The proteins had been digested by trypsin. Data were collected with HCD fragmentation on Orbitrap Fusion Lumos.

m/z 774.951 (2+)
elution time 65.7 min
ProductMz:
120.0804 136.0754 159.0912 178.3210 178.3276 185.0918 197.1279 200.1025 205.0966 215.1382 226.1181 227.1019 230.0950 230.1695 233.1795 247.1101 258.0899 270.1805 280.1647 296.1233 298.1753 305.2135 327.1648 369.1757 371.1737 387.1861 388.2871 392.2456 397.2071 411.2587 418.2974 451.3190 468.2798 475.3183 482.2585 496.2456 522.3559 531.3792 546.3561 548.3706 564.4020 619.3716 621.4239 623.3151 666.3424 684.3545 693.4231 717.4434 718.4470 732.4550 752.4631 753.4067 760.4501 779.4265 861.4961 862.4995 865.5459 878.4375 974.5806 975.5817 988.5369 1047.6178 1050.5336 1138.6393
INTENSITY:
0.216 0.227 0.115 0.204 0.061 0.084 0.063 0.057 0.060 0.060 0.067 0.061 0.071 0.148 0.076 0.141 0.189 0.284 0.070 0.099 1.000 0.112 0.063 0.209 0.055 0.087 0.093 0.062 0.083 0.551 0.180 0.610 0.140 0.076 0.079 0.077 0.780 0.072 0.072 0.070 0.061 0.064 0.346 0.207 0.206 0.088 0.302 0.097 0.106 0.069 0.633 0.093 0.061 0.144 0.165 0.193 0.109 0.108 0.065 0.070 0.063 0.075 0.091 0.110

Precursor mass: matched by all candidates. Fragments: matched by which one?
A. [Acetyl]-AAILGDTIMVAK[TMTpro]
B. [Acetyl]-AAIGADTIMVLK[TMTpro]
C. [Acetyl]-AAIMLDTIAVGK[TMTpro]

(A)
In terms of matched b and y ions, the counts are 11 for A, 4 for B and 3 for C.

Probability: 0.99
Peak assignments: 451.32 = y1 | 522.36 = y2 | 621.42 = y3 | 752.46 = y4 | 865.55 = y5 | 1138.64 = y8 | 185.09 = b2 | 298.18 = b3 | 411.26 = b4 | 468.28 = b5 | 684.35 = b7 | 280.16 = b3-H2O | 666.34 = b7-H2O | 779.43 = b8-H2O | 270.18 = a3 | 197.13 = internal TI-H2O | 215.14 = internal TI | 387.19 = internal LGDT | 305.21 = intact tag